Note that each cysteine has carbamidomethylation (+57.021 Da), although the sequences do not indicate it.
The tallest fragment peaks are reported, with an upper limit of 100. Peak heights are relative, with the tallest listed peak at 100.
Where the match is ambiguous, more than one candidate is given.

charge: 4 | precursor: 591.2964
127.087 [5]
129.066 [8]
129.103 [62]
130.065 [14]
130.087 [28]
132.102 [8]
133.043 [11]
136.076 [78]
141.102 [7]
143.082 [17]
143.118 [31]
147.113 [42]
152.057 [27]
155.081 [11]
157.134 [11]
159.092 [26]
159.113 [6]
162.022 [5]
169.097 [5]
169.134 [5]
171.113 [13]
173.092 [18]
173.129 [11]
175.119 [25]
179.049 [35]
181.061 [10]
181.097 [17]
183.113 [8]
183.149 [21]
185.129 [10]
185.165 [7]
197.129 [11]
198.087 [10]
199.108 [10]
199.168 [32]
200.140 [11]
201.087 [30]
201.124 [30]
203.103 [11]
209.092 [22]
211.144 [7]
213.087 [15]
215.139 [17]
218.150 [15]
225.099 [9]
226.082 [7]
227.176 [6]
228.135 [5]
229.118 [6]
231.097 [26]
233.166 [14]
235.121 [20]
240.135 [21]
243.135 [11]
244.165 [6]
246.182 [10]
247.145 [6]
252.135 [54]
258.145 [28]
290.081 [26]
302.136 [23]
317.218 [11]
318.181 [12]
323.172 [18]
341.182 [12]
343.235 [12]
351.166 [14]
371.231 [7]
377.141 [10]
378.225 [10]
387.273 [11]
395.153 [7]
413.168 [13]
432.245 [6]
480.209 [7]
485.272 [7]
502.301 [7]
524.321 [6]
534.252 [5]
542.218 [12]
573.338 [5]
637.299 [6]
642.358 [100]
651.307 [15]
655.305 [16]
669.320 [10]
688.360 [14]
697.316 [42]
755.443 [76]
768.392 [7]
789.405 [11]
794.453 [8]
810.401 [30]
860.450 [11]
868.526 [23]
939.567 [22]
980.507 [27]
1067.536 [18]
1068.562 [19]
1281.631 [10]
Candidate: HPCFIIAEIGQNHQGDIDVAK
Probability: 99%
Calculated monoisotopic mass: 2361.1536 Da
Precursor error: +1.2 ppm
Backbone bonds with an ion: 10 of 20
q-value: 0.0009
Protein match: N-acetylneuraminate-9-phosphate synthase (Nans, Q99J77)
Residues: 17-37
Annotated peaks: 129.10 [y(1)-18] | 130.09 [y(1)-17] | 133.04 [Imm-C(cam)] | 147.11 [y(1)] | 159.11 [y(3)^2] | 200.14 [y(2)-18] | 201.12 [y(2)-17] | 218.15 [y(2)] | 235.12 [b(2)] | 317.22 [y(3)] | 377.14 [b(3)-18] | 395.15 [b(3)] | 432.25 [y(4)] | 542.22 [b(4)] | 637.30 [b(5)-18] | 655.31 [b(5)] | 768.39 [b(6)] | 1281.63 [y(12)]

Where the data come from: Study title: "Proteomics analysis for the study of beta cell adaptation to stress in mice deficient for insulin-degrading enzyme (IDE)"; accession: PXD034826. The sample comes from Mus musculus. The sample: strain: NOD; material: pancreatic islets. The digestion used trypsin. Mass spectrometer: timsTOF. Fragment peaks have been charge-reduced to 1+ wherever their charge could be determined.